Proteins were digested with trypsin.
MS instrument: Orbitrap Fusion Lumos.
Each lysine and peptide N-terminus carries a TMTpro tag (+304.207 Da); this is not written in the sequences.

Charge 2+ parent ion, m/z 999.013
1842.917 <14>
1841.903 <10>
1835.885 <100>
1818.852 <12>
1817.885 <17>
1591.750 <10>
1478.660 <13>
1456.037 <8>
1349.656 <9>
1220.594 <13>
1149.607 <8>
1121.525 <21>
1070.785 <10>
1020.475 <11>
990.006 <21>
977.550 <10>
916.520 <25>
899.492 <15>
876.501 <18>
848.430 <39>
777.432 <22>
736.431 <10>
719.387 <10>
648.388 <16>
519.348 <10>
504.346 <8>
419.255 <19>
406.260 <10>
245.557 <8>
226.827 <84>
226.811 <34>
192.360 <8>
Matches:
1. TLEEVTGDQ[Deamidated]MGVTGVR | almost certain
Mods: deamidation on Q9; Chemical formula: C77[13C]7H142N20[15N]2O31S; Theoretical neutral mass: 1996.0108 Da; Explained intensity: 39%; Bonds covered: 8 of 15; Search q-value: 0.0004; Observed mass: 1996.011 Da; Residues whose order the peaks leave open: G7-D8, M10-R16
Ions assigned:
406.260 b_1
519.348 b_2
648.388 b_3
719.387 y_7
777.432 b_4
848.430 y_8
876.501 b_5
977.550 b_6
990.006 parent-H2O^2
1020.475 y_10
1121.525 y_11
1149.607 b_8
1220.594 y_12
1349.656 y_13
1478.660 y_14
1591.750 y_15